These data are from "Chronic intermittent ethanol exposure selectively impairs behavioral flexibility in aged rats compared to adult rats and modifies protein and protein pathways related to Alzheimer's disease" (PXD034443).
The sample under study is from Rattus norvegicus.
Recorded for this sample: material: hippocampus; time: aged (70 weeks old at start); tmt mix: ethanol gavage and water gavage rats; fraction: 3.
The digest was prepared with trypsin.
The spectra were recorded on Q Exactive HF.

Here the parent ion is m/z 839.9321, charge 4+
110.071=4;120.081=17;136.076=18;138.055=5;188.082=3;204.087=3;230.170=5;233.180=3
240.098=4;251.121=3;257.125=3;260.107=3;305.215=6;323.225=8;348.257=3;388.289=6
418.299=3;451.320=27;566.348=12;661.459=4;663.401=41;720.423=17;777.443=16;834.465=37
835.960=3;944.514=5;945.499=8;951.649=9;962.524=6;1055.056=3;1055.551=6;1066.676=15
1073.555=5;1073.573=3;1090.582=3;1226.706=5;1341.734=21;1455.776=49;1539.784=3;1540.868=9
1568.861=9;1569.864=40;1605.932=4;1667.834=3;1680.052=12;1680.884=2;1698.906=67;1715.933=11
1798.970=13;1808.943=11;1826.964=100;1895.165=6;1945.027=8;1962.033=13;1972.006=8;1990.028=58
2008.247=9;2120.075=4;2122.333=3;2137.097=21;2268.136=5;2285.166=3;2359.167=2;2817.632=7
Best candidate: [TMTpro]-TK[TMTpro]IDC[Carbamidomethyl]DNLEQYFMQQGGGPDK[TMTpro] - 99%
Modifications: a TMTpro tag on the N-terminus, a TMTpro tag on K2, carbamidomethylation on C5 and a TMTpro tag on K21
Monoisotopic mass: 3355.6998 Da
Cleavages seen: 14 of 20
Protein: ATP-dependent RNA helicase DDX1 (Ddx1, Q641Y8)
Position in protein: 515-535
Order not shown by the fragments: T1-I3, E9-M13
Interpreted peaks: b7 1455.776, y3 663.401, y6 834.465, y1 451.320, b6 1341.734, immonium Y 136.076, immonium F 120.081, y4 720.423, y5 777.443, b4 1066.676, y2 566.348, b10-17 1808.943, a8 1540.868, b8 1568.861, b3 951.649, b11-17 1972.006, y7-17 945.499, y7 962.524, intact tag 305.215, y7-18 944.514, y8-17 1073.555, b5 1226.706, int. MQ 260.107, int. QQ 257.125, y8 1090.582, b9-17 1680.884